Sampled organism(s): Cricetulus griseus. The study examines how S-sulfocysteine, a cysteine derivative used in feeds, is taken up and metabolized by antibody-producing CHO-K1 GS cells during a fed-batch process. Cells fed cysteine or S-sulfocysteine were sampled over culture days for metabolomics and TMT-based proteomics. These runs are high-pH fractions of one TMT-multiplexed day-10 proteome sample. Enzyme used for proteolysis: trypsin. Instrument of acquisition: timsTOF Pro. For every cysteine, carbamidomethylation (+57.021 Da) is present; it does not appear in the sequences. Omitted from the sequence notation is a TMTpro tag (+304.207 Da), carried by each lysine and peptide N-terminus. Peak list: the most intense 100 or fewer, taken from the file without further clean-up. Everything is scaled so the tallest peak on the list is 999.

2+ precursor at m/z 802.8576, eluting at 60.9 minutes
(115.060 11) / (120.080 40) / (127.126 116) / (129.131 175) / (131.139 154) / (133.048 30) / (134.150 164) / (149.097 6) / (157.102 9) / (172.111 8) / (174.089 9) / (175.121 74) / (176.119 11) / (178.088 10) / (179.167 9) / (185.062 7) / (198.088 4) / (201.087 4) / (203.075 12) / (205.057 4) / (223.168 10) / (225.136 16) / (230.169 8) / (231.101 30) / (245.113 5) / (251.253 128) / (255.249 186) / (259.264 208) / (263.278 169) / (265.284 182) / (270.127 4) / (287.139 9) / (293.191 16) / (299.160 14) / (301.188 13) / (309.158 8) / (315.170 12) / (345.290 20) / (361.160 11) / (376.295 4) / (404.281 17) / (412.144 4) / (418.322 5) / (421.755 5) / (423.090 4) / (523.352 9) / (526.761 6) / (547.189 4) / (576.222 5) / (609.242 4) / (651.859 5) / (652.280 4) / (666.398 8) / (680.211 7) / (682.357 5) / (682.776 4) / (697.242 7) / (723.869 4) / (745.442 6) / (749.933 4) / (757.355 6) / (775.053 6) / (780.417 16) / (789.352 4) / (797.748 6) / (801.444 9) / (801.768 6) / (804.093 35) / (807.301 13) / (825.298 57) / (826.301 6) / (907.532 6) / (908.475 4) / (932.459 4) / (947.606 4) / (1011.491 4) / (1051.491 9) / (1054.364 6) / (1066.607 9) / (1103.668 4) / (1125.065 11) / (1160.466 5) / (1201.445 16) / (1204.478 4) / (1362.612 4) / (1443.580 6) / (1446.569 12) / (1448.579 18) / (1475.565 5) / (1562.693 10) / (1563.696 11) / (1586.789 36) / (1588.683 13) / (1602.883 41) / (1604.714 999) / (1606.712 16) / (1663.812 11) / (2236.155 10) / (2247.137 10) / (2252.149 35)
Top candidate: VFNDQCCSDR, strong
Share of listed intensity explained: 54%
Bonds covered: 5 of 9
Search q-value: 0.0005
Protein's organism: Cricetulus griseus
Neutral mass: 1603.701 Da
Order taken from the database: N3-D4, C6-D9
Peaks accounted for: imm F (120.08), tag reporter (127.13), tag reporter (129.13), tag reporter (131.14), tag reporter (134.15), y1 (175.12), a1 (376.30), b1 (404.28), a2 (523.35), y5-NH3 (680.21), y5 (697.24), b4 (780.42), y6-H2O (807.30), y6 (825.30), y6 13C (826.30), b5 (908.48), b6-NH3 (1051.49), y8 (1054.36), y9 (1201.45), prec (1604.71)